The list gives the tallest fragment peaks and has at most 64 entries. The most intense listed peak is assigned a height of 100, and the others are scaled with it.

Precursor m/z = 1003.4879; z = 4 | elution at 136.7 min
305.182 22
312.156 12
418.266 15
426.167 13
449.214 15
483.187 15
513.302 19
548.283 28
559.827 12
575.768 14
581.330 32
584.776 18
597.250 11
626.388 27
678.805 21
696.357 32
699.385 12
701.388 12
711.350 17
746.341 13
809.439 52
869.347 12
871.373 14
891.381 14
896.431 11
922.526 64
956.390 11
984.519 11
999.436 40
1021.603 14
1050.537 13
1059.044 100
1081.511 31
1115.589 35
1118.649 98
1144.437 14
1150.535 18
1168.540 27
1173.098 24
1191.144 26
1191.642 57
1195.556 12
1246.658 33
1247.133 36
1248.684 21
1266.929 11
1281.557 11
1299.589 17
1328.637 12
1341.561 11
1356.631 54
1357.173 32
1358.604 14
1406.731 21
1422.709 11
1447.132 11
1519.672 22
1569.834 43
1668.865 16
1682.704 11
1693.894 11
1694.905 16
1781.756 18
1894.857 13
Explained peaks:
305.182 y3
312.156 internal-PVD
418.266 y4
426.167 internal-YFD
449.214 internal-PVDH
483.187 internal-GYFD
548.283 internal-PVDHV
559.827 y10^2
575.768 b11-H2O^2
581.330 y5
584.776 b11^2
678.805 b13^2
696.357 y6
701.388 internal-PVILDY
711.350 internal-PVDHVY
809.439 y7
891.381 b16^2
896.431 b8
922.526 y8
1021.603 y9
1050.537 y18-NH3^2
1059.044 y18^2
1081.511 b10
1115.589 y19^2
1118.649 y10
1150.535 b11-H2O
1168.540 b11
1173.098 y20^2
1266.929 y33^3
1281.557 b12-H2O
1299.589 b12
1406.731 y12
1447.132 b25^2
1519.672 b14
1668.865 y14
1781.756 b16
1894.857 b17
Plausible peptides: {"VLAC[Carbamidomethyl]DLHSGQSMGYFDIPVDHVYC[Carbamidomethyl]QPVILDYLASK": "99%"}
Modified residues: carbamidomethylation on C4 and carbamidomethylation on C24; Monoisotopic mass: 4009.9053 Da; Mass error: +4.3 ppm; Explained intensity: 61%; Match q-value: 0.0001; Residues whose order the peaks leave open: V1-L2, A3-S8, G9-Q10, P18-H21, V22-Y23, C24-Q25, A33-K35

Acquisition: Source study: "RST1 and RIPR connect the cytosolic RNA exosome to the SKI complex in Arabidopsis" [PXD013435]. Sample source (organism): Arabidopsis thaliana. The sample: strain: Col-0; material: flower buds. Proteins were digested with trypsin. Instrument = Q Exactive.